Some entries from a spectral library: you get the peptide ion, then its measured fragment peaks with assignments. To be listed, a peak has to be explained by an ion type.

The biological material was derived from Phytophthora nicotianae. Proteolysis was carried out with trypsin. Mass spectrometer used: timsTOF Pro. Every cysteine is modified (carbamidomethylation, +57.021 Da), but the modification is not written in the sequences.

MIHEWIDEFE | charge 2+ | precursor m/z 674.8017
245.08,13 internal DE
295.13,139 y2
382.19,56 b3
453.19,18 internal HEW
511.24,137 b4
521.19,20 y4-H2O
544.24,17 internal EWID
566.28,41 internal IHEW
634.28,21 y5-H2O
669.32,72 a5
697.32,255 b5
810.40,374 b6
925.43,460 b7
1026.48,157 a8
1036.46,22 b8-H2O
1054.48,999 b8
1104.49,25 y8
1173.55,141 a9
1183.53,27 b9-H2O
1201.54,172 b9
Chance of being right: 0.99

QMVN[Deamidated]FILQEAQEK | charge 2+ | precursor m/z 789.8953
260.11,40 b2
404.22,37 y3
456.20,69 b4-H2O
475.26,70 y4
586.28,35 y5-H2O
716.35,29 b6-H2O
717.34,128 b6-NH3
732.35,172 y6
734.37,100 b6
827.42,42 y7-H2O
845.44,458 y7
941.51,51 y8-NH3
958.52,308 y8
975.50,30 b8
1105.60,35 y9
1106.60,39 y9 iso1
1220.63,352 y10
1319.69,201 y11
1578.80,999 p
Chance of being right: 0.99